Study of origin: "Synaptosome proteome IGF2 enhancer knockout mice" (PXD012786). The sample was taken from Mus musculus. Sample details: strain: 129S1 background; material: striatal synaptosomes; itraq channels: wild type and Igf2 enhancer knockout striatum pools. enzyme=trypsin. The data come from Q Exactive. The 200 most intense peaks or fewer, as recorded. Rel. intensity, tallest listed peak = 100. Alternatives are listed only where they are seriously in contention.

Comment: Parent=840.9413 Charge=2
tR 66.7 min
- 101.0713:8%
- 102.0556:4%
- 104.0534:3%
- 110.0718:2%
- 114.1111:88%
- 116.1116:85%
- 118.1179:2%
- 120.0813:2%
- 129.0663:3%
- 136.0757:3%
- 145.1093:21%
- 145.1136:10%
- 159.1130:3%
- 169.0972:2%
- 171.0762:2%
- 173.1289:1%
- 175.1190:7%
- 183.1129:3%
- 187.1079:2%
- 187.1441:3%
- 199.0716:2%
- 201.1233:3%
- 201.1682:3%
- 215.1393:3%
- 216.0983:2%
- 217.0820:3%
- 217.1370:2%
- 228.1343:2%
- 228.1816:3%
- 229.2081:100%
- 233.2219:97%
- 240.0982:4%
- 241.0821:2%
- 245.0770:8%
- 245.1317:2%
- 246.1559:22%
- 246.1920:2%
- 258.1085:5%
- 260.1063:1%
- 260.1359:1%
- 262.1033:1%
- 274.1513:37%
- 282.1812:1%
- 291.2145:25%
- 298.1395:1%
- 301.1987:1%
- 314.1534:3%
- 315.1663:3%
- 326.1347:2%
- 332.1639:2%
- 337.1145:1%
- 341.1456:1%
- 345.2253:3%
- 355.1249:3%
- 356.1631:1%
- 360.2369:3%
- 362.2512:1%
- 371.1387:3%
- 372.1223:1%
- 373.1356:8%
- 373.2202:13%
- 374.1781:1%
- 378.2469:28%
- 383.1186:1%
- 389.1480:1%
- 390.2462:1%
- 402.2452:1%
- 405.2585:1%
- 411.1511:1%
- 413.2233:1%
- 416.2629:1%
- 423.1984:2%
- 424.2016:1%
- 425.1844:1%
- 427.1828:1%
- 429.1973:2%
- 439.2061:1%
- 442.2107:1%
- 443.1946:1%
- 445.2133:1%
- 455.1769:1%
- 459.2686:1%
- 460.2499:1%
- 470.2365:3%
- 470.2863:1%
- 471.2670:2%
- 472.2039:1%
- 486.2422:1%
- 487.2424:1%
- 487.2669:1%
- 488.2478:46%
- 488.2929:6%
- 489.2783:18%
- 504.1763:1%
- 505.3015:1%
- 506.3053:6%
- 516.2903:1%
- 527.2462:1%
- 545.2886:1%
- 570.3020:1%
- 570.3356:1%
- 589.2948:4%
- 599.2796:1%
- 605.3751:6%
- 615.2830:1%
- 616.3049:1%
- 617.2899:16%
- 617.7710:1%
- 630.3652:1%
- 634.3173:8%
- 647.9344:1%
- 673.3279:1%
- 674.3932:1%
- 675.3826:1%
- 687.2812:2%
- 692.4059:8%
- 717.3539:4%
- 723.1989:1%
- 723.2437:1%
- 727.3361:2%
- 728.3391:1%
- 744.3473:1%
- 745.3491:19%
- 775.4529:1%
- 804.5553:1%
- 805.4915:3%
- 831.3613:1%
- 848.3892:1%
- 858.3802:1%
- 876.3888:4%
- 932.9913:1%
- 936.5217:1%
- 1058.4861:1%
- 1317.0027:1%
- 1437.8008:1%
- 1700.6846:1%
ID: (itraq4)-EVDEQMLSVQSK(itraq4)
Estimated confidence: 99%
Lower-ranked matches: -
PTMs: an iTRAQ 4-plex tag on the N-terminus and an iTRAQ 4-plex tag on K12
Calculated monoisotopic mass: 1679.8644 Da
Error: +2.2 ppm
Backbone bonds with an ion: 11 of 11
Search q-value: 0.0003
Protein: Tubulin beta-4A chain (Tubb4a, Q9D6F9)
Location: 325-336
Protein's organism: Mus musculus
Annotation: 101.0713: immonium Q, 102.0556: immonium E, 104.0534: immonium M, 114.1111: reporter, 116.1116: reporter, 145.1093: intact tag, 159.1130: int SV-CO, 169.0972: int SV-H2O, 173.1289: int LS-CO, 183.1129: int LS-H2O, 187.1079: int SV, 201.1233: int LS, 216.0983: int QS, 217.0820: int DE-CO, 217.1370: int ML-CO, 228.1343: int VQ, 240.0982: int EQ-H2O, 245.0770: int DE, 245.1317: int ML, 246.1559: a1, 258.1085: int EQ, 260.1063: int QM, 274.1513: b1, 291.2145: y1, 314.1534: int MLS-H2O, 315.1663: int SVQ, 332.1639: int MLS, 345.2253: a2, 355.1249: int DEQ-H2O, 360.2369: y2-H2O, 371.1387: int EQM-H2O, 373.1356: int DEQ, 373.2202: b2, 378.2469: y2, 389.1480: int EQM, 460.2499: a3, 470.2365: b3-H2O, 472.2039: int VDEQ, 488.2478: b3, 488.2929: y3-H2O, 489.2783: y3-NH3, 504.1763: int DEQM, 506.3053: y3, 589.2948: a4, 599.2796: b4-H2O, 605.3751: y4, 617.2899: b4, 674.3932: y5-H2O, 675.3826: y5-NH3, 692.4059: y5, 717.3539: a5, 727.3361: b5-H2O, 728.3391: b5-H2O isotope, 745.3491: b5, 805.4915: y6, 848.3892: a6, 858.3802: b6-H2O, 876.3888: b6, 936.5217: y7, 1058.4861: b8-H2O